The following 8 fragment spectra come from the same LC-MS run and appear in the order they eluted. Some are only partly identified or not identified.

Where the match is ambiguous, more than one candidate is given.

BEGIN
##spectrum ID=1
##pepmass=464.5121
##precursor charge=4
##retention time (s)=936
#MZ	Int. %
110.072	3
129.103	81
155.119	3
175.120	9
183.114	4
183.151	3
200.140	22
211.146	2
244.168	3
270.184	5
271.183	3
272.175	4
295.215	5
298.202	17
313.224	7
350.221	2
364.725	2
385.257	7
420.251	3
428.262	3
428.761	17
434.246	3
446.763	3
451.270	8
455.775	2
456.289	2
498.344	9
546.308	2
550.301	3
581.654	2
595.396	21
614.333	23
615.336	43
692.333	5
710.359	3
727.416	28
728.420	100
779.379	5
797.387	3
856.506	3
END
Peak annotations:
244.168: y2 +PK
364.725: y6²⁺
856.506: y8 +GA
428.761: y8²⁺
550.301: y10²⁺ +NE
546.308: b4
129.103: y1-H2O
Sequence: LFREPINEGANRITPK
Confidence in the match: very likely, 90%
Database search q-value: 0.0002
Protein match: Aldehyde ferredoxin oxidoreductase (DEACI_2789, A0A8S0W5Q3)
Taxon: Acididesulfobacillus acetoxydans
Likely interfering peptide: LVHSGDTSPLLPR, 3+, precursor 464.60. Ions: y1 175.120, y2 272.175, b3 350.221, y3 385.257, y4 498.344, y5 595.396, b8 797.387

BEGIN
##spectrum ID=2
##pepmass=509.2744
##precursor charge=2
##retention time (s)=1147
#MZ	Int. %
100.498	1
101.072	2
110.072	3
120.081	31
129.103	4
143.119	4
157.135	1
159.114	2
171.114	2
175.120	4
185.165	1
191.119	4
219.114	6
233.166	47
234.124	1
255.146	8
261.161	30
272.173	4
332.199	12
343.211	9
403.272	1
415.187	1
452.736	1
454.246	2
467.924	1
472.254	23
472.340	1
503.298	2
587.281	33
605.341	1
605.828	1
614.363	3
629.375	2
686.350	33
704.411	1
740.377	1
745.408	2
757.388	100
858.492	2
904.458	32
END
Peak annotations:
175.120: y1 +R
272.173: y2 +P
343.211: y3 +A
472.254: y4 +E
587.281: y5 +D
686.350: y6 +V
757.388: y7 +A
904.458: y8 +F
452.736: y8²⁺
261.161: b2 +IF
332.199: b3 +A
255.146: y2-NH3
454.246: y4-H2O
233.166: a2
143.119: internal AV-CO
171.114: internal AV
191.119: internal FA-CO
219.114: internal FA
415.187: internal AVDE
120.081: immonium F
Sequence: IFAVDEAPR
Confidence in the match: near certain, 99%
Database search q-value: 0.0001
Protein match: Acetyl-CoA acetyltransferase (DEACI_1115, A0A8S0WEZ2)
Taxon: Acididesulfobacillus acetoxydans

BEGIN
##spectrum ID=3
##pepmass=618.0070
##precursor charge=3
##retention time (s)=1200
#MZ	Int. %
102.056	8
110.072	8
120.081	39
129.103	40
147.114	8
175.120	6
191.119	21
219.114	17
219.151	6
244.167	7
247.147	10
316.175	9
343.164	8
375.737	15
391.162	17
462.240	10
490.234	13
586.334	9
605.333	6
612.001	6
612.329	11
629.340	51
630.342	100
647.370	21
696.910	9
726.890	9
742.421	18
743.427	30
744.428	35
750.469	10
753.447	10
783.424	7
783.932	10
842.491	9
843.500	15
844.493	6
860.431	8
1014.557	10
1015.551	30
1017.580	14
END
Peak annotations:
147.114: y1 +K
750.469: y7
375.737: y7²⁺
742.421: y13²⁺
860.431: b8
129.103: y1-H2O
612.001: p-H2O³⁺
612.329: p-NH3³⁺
102.056: immonium E
110.072: immonium H
Sequence: (-17.03)-QSAVYKAEIEPHLKAGK
Confidence in the match: very likely, 90%
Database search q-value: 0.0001
Protein match: Ketol-acid reductoisomerase (NADP(+)) (ilvC, A0A8S0XBV1)
Taxon: Acididesulfobacillus acetoxydans

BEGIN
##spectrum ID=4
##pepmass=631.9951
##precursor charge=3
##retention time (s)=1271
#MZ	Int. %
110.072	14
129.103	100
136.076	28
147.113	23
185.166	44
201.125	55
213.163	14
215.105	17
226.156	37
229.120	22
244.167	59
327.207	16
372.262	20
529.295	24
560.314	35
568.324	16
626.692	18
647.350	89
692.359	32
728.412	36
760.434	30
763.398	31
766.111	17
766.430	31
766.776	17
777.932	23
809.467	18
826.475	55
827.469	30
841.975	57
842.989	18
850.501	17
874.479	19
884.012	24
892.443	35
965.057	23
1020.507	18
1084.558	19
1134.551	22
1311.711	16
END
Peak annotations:
560.314: y5
647.350: y6 +S
760.434: y7 +L
874.479: y8 +N
201.125: b3²⁺ +RMI
529.295: b4 +Q
692.359: b5 +Y
763.398: b6 +A
892.443: b7 +E
1020.507: b8 +Q
1134.551: b9 +N
136.076: immonium Y
Sequence: RMIQYAEQNLSSGQRI
Confidence in the match: near certain, 99%
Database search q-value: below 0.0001
Protein match: Small, acid-soluble spore proteins, alpha/beta type (DEACI_4024, A0A8S0X1K5)
Taxon: Acididesulfobacillus acetoxydans

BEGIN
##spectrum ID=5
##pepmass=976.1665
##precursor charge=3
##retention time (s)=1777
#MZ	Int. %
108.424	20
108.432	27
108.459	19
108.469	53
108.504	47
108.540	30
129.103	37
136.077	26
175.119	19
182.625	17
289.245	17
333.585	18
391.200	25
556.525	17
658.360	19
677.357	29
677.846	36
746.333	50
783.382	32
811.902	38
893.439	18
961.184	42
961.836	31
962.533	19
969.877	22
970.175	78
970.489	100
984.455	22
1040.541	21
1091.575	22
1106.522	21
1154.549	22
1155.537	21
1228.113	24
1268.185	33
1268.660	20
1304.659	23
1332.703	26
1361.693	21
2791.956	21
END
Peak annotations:
175.119: y1 +R
391.200: y3 +SE
746.333: y6 +PEE
984.455: y8 +HT
1154.549: y10 +GI
783.382: y14²⁺
811.902: y15²⁺ +G
893.439: y16²⁺ +Y
1228.113: y23²⁺
658.360: b6
1304.659: b12
1361.693: b13 +G
1040.541: b20²⁺
1268.660: b24²⁺
970.489: p-NH3³⁺
136.077: immonium Y
Sequence: SRLDSVIEALGYGPDKAGIHTPEESER
Confidence in the match: very likely, 90%
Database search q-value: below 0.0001
Protein match: DUF2089 domain-containing protein (DEACI_0704, A0A8S0Y1X3)
Taxon: Acididesulfobacillus acetoxydans

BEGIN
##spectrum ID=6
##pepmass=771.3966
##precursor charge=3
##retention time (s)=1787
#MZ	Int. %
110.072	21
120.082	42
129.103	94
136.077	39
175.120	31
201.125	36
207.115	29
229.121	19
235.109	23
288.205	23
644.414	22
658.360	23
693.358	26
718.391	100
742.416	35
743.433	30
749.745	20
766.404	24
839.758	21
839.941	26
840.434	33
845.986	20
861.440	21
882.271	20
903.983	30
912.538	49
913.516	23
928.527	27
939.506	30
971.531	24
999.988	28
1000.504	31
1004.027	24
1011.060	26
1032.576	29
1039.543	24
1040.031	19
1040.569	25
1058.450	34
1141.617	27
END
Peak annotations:
175.120: y1 +R
288.205: y2 +L
718.391: y12²⁺
839.941: y14²⁺ +QD
903.983: y15²⁺ +K
939.506: y16²⁺ +A
1004.027: y17²⁺ +E
1039.543: y18²⁺ +A
235.109: b2 +AY
207.115: a2
120.082: immonium F
136.077: immonium Y
Sequence: AYAEAKQDPAFTEEFGRLLR
Confidence in the match: very likely, 90%
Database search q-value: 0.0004
Protein match: Tryptophan synthase beta chain (trpB, A0A8S0VXM0)
Taxon: Acididesulfobacillus acetoxydans

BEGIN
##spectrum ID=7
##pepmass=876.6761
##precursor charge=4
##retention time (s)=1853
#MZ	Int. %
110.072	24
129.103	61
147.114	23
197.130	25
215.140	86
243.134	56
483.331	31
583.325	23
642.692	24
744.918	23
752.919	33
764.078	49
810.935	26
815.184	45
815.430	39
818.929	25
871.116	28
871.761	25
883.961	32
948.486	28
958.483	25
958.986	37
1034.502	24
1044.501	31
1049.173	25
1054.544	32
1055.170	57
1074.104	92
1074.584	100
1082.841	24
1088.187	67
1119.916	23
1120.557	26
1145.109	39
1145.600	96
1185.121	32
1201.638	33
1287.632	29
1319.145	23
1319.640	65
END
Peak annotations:
147.114: y1 +K
744.918: y13²⁺
883.961: y15²⁺ +MM(+15.99)
1120.557: y19²⁺
1319.145: y23²⁺
243.134: b2 +EL
129.103: y1-H2O
215.140: a2
110.072: immonium H
1319.640: y23²⁺ M+1
Sequence: ELVTWTHPANDEDTQMM(+15.99)AEDNLRMSLAKIK
Confidence in the match: long shot, 25%
Next best: ELVTWTHPANDEDTQMMAEDNLRM(+15.99)SLAKIK [long shot, 20%]; ELVTWTHPANDEDTQM(+15.99)MAEDNLRMSLAKIK [long shot, 15%]

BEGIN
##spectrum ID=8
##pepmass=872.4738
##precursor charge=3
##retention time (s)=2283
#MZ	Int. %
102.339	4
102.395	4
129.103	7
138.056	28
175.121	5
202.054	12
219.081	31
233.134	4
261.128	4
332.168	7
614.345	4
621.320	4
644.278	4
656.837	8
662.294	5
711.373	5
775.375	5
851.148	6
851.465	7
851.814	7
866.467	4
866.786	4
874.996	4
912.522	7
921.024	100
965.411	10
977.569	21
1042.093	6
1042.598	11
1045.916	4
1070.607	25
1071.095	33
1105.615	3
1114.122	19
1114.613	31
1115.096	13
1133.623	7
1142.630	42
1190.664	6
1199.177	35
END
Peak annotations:
175.121: y1 +R
921.024: y16²⁺
977.569: y17²⁺ +L
1042.093: y18²⁺ +E
1070.607: y19²⁺ +G
1114.122: y20²⁺ +S
1142.630: y21²⁺ +G
1199.177: y22²⁺ +L
219.081: b2 +AM(+15.99)
332.168: b3 +L
662.294: b7
775.375: b8 +L
912.522: y16-NH3²⁺
1105.615: y20-NH3²⁺
1133.623: y21-H2O²⁺
1190.664: y22-NH3²⁺
644.278: b7-H2O
711.373: b8-CH4SO
851.148: p-CH4SO³⁺
866.467: p-H2O³⁺
233.134: internal M(+15.99)L-CO
261.128: internal M(+15.99)L
1042.598: y18²⁺ M+1
Sequence: AM(+15.99)LGSGELPPSEFSRAEVLQILVR
Confidence in the match: very likely, 90%
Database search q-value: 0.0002
Protein match: Sulfate adenylyltransferase (sat, A0A8S0WL52)
Taxon: Acididesulfobacillus acetoxydans

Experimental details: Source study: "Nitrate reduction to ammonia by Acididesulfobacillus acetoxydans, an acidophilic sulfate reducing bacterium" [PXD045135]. The sample was taken from Acididesulfobacillus acetoxydans. Conditions of this sample: strain: DSM 29876; material: cells; medium: anoxic basal medium with glycerol and yeast extract; time: mid-exponential phase; treatment: sulfate as electron acceptor (20 mM sulfate). Proteolytic enzyme: trypsin. Instrument and fragmentation method: Orbitrap Exploris 480, HCD.